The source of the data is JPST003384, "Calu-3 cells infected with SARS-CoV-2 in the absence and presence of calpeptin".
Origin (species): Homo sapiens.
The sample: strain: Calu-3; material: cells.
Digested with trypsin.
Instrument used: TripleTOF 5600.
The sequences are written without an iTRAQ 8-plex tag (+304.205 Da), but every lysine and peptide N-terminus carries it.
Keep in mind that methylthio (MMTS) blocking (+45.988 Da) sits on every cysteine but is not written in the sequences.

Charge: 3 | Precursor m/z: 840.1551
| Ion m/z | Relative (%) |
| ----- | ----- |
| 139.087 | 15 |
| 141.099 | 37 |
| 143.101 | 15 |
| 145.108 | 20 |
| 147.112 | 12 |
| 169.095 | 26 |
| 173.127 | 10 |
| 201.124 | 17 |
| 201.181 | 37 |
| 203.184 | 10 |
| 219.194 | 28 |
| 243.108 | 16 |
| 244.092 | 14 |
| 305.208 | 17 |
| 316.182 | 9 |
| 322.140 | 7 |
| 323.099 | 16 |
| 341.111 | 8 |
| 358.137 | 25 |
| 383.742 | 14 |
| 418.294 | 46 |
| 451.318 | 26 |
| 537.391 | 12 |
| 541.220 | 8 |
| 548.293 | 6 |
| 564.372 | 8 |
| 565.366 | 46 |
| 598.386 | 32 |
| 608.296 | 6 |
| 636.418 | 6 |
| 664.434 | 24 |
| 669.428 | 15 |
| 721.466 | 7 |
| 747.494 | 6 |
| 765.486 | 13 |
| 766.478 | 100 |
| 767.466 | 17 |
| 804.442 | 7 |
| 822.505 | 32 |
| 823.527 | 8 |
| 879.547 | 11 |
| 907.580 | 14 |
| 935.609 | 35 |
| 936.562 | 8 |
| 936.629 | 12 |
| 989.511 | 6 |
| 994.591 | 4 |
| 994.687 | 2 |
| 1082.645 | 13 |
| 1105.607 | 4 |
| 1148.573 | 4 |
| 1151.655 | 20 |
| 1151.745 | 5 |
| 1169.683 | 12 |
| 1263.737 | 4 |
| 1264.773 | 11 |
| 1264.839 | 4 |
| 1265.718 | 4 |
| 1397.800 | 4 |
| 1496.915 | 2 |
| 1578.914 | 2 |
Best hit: LFVTGLFSLNQDIPAFK
Probability: 0.99
Calculated mass: 2517.4457 Da
Intensity explained: 54%
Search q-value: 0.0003
From protein: Exportin-1 (XPO1, O14980)
Residues: 996-1012
Explained peaks: 169.095 = int(PA); 173.127 = int(VT-CO); 201.124 = int(VT); 243.108 = int(NQ); 244.092 = int(QD); 358.137 = int(NQD); 383.742 = y4++; 418.294 = b1; 451.318 = y1; 565.366 = b2; 598.386 = y2; 664.434 = b3; 669.428 = y3; 765.486 = b4; 766.478 = y4; 822.505 = b5; 879.547 = y5; 994.591 = y6; 1082.645 = b7; 1105.607 = y7-NH3; 1169.683 = b8; 1264.773 = b9-H2O